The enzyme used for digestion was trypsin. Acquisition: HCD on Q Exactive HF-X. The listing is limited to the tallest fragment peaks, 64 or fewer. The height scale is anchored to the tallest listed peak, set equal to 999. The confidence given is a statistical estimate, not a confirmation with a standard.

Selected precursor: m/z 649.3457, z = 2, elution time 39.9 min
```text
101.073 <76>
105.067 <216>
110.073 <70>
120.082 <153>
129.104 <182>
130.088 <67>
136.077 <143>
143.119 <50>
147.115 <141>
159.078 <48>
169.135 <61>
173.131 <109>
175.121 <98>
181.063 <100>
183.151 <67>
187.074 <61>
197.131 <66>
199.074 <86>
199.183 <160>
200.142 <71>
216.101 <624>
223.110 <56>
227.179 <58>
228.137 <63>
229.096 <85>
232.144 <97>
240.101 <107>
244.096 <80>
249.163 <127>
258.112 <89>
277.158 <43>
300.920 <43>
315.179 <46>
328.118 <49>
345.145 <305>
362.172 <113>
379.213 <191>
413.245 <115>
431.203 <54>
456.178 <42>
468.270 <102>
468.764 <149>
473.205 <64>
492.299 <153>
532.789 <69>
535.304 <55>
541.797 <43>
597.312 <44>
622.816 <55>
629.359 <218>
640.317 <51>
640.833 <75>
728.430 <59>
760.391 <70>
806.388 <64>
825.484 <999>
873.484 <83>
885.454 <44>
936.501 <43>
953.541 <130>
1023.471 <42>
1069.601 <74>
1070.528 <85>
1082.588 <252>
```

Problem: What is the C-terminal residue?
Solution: R = arginine.

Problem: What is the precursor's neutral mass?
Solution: (m/z − 1.00728) × 2 = 1296.677 Da.

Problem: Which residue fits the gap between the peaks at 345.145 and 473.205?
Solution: A gap of 128.060 fits glutamine (Q), residue mass 128.059.

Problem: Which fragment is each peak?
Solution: 825.484 -> y7, 216.101 -> b2, 345.145 -> b3, 1082.588 -> y9, 629.359 -> y5, 379.213 -> y3, 120.082 -> F immonium, 492.299 -> y4, 468.764 -> y8-NH3++, 953.541 -> y8, 413.245 -> y7++, 240.101 -> int(QE-H2O), 175.121 -> y1, 232.144 -> y2, 258.112 -> int(QE), 199.074 -> b2-NH3, 101.073 -> Q immonium, 640.833 -> precursor-NH3++, 110.073 -> H immonium, 532.789 -> y9-H2O++, 197.131 -> int(PV), 473.205 -> b4, 806.388 -> b7, 169.135 -> int(PV-CO), 728.430 -> y6, 328.118 -> b3-NH3, 597.312 -> y10-NH3++, 541.797 -> y9++, 456.178 -> b4-NH3

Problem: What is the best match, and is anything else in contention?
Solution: {"SQEQPVHIFGR": "99%"}